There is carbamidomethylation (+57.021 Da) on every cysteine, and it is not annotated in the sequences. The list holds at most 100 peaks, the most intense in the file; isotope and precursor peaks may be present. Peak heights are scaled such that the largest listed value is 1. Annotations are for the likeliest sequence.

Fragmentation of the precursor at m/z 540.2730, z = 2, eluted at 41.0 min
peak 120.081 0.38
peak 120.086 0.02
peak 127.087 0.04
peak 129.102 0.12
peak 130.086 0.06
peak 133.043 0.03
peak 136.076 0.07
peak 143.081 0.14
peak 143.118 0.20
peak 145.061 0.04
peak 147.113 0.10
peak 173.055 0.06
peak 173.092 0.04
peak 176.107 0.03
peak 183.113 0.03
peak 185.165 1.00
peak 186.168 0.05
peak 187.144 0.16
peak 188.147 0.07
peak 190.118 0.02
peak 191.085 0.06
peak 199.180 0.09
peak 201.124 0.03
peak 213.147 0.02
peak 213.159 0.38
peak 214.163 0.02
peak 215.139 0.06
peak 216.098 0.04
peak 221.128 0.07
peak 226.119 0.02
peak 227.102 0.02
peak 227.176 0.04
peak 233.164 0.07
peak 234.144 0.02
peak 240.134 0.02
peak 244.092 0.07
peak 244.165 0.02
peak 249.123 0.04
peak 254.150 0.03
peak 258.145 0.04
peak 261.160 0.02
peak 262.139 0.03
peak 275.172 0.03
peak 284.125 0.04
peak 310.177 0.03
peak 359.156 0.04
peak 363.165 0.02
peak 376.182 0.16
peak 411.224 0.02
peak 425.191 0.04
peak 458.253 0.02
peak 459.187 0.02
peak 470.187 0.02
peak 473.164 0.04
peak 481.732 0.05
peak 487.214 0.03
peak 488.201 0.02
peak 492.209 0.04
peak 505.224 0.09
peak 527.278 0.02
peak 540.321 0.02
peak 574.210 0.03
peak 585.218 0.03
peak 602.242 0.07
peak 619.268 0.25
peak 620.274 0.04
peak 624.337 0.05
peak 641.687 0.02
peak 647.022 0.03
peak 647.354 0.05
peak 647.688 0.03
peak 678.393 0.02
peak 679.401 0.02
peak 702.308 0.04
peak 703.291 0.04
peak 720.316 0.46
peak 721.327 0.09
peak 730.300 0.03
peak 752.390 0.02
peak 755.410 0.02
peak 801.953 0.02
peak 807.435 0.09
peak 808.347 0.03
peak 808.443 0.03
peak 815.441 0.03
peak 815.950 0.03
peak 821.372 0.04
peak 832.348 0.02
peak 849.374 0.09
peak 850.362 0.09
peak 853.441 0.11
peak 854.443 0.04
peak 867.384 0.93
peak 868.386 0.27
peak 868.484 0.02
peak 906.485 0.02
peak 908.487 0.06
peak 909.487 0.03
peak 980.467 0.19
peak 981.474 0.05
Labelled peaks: y1 (147.113); y2 (262.139); y3 (376.182); y4 (505.224); y5 (619.268); y6 (720.316); y7 (867.384); y8 (980.467); b2 (213.159); y1-H2O (129.102); y1-NH3 (130.086); y3-NH3 (359.156); y4-H2O (487.214); y4-NH3 (488.201); y5-NH3 (602.242); y6-H2O (702.308); y6-NH3 (703.291); y7-H2O (849.374); y7-NH3 (850.362); y7-H2O++ (425.191); y8-H2O++ (481.732); a2 (185.165); int TN (216.098); int FT-CO (221.128); int LF-CO (233.164); int NE (244.092); int FT (249.123); int LF (261.160); int FTN (363.165); int NEND (473.164); int FTNE (492.209); imm(F) (120.081); a2 M+1 (186.168); b2 M+1 (214.163); y5 M+1 (620.274); y7 M+1 (868.386); y8 M+1 (981.474)
Sequence: VLFTNENDK [99%]
Calculated monoisotopic mass: 1078.5295 Da
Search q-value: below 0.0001
Measured neutral mass: 1078.531 Da
Order not fixed by the main ion series: none

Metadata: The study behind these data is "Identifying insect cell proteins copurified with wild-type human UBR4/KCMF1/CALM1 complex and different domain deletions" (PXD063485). The material is from Trichoplusia ni. Recorded for this sample: strain: High Five cells; material: purified recombinant human UBR4/KCMF1/CALM1 complex with copurified insect proteins; extract: HisTrap affinity and size-exclusion purification. Cleavage enzyme: trypsin. Instrument used: Orbitrap Exploris 480. Fragmentation used: HCD.